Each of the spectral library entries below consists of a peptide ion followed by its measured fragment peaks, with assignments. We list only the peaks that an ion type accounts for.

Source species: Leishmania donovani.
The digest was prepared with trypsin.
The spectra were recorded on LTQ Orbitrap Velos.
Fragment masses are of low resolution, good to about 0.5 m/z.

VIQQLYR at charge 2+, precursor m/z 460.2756
136.04(3) immonium Y / 175.10(20) y1
185.08(37) a2 / 213.17(27) b2
338.23(32) y2 / 341.27(15) b3
354.18(10) y5++ / 469.29(3) b4
565.35(3) b5-NH3 / 579.33(33) y4
582.46(12) b5 / 690.40(7) y5-NH3
707.41(100) y5 / 745.42(7) b6
How sure: confident

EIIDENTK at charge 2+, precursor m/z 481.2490
215.03(8) a2 / 225.02(10) b2-H2O
243.11(9) b2 / 248.27(5) y2
338.15(37) b3-H2O / 344.16(2) y3-H2O
360.27(8) y6++ / 362.14(22) y3
453.18(13) b4-H2O / 473.29(5) y4-H2O
491.23(22) y4 / 582.20(13) b5-H2O
588.32(27) y5-H2O / 606.20(100) y5
696.35(4) b6-H2O / 701.31(6) y6-H2O
719.38(35) y6 / 797.43(3) b7-H2O
How sure: confident

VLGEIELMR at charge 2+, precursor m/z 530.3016
175.00(9) y1 / 185.13(26) a2
213.14(18) b2 / 270.22(9) b3
399.31(25) b4 / 548.31(17) y4
661.43(20) y5 / 847.41(100) y7
How sure: confident

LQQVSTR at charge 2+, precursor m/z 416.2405
175.14(4) y1 / 214.17(2) a2
225.09(16) b2-NH3 / 242.08(45) b2
258.15(2) y2-H2O / 276.16(5) y2
342.21(2) a3 / 363.16(23) y3
370.17(14) b3 / 445.25(3) y4-NH3
462.25(34) y4 / 469.35(8) b4
573.38(4) y5-NH3 / 590.29(100) y5
701.43(5) y6-NH3
How sure: confident